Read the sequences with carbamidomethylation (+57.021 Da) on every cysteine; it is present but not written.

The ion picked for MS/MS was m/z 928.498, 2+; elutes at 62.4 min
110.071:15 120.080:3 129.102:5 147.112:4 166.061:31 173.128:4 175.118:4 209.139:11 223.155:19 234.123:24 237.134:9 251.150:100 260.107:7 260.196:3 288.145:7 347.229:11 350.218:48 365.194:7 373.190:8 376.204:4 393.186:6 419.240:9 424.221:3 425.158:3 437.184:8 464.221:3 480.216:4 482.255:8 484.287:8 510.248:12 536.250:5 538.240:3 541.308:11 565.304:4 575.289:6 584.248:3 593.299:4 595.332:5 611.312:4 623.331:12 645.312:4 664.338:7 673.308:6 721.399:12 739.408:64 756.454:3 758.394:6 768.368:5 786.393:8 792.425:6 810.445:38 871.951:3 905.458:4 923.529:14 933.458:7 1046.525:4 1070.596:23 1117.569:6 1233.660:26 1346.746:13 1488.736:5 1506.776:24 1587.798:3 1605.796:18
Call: IHVCLYFIAPTGHSLK (almost certain, 99%)
Modified residues: only the fixed ones | Calculated mass: 1854.9815 Da | Intensity explained: 74% | Cleavages seen: 14 of 15 | Neutral mass: 1854.981 Da
Peak identities:
147.11,y_1 +K
260.20,y_2 +L
347.23,y_3 +S
484.29,y_4 +H
541.31,y_5 +G
739.41,y_7 +PT
810.45,y_8 +A
923.53,y_9 +I
1070.60,y_10 +F
1233.66,y_11 +Y
1346.75,y_12 +L
1506.78,y_13 +C
871.95,y_15(2+) +HV
251.15,b_2 +IH
350.22,b_3 +V
510.25,b_4 +C
623.33,b_5 +L
786.39,b_6 +Y
933.46,b_7 +F
129.10,y_1-H2O
721.40,y_7-H2O
223.16,a_2
482.26,a_4
209.14,int. HV-CO
237.13,int. HV
260.11,int. VC
373.19,int. VCL
393.19,int. PTGH
424.22,int. LYF
437.18,int. CLY
480.22,int. PTGHS
536.25,int. VCLY
584.25,int. CLYF
593.30,int. PTGHSL
110.07,Imm-H
120.08,Imm-F

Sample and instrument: The sample was sourced from Homo sapiens. The sample: clinical group: histologically normal; time: adult; material: B cells; extract: SDS-PAGE gel protein fractionation; method: gel fractionation, LTQ Orbitrap Elite; fraction: 14. Protease used: trypsin. Fragmentation = HCD.